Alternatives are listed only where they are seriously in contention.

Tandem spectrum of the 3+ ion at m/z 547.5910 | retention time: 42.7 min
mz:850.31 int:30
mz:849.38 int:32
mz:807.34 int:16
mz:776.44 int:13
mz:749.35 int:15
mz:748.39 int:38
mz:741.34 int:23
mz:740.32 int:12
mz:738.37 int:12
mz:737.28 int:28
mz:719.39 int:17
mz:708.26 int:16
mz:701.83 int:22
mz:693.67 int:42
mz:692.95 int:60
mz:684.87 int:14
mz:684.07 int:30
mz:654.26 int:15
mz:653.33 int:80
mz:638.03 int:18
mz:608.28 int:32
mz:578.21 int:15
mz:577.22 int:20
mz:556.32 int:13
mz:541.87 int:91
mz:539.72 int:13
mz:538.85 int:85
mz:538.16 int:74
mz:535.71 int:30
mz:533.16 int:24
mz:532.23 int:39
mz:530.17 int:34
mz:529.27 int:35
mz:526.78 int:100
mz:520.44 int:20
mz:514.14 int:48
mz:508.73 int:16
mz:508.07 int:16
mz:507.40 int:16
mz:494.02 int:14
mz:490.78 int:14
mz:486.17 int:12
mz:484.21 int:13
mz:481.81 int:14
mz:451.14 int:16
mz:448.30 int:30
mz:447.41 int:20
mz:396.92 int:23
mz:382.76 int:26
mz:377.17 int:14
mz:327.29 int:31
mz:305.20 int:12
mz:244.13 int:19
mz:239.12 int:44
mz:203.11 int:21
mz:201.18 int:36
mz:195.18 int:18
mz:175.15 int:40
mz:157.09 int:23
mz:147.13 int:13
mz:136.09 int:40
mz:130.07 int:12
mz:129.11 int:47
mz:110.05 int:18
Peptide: THQC[Carbamidomethyl]QHTSEPLFR
Confidence: 0.99
Formula: C69H105N23O22S | Theoretical neutral mass: 1639.7525 Da | Error: -0.8 ppm | Share of listed intensity explained: 24% | Cleavages seen: 8 of 12 | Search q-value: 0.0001 | Source protein: Transcription factor IIIA (Gtf3a, Q8VHT7) | Protein's organism: Mus musculus | Neutral mass: 1639.751 Da | Residues the ladder does not order: T1-H2, C4-Q5, P10-F12
Annotation: p-H2O+++ = 541.87; b2+ = 239.12; y1+ = 175.15; y4+ = 532.23; y6+ = 748.39; y7+ = 849.38; y1-H2O+ = 157.09; y11++ = 701.83; b7++ = 447.41; imm H = 110.05; y10++ = 638.03; y6+ M+1 = 749.35; b8++ = 490.78; b8-H2O++ = 481.81; y8++ = 494.02

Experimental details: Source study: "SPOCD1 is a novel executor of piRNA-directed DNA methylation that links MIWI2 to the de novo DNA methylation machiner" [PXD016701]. The specimen is from Mus musculus. Recorded for this sample: material: foetal testis; time: embryonic day 16.5; genotype: Spocd1 HA-tagged (Spocd1HA/+); treatment: benzonase; extract: anti-HA immunoprecipitation. Proteolytic enzyme: trypsin. Run on Orbitrap Fusion Lumos, fragmented with HCD. MS2 resolution: low (0.5 m/z tolerance).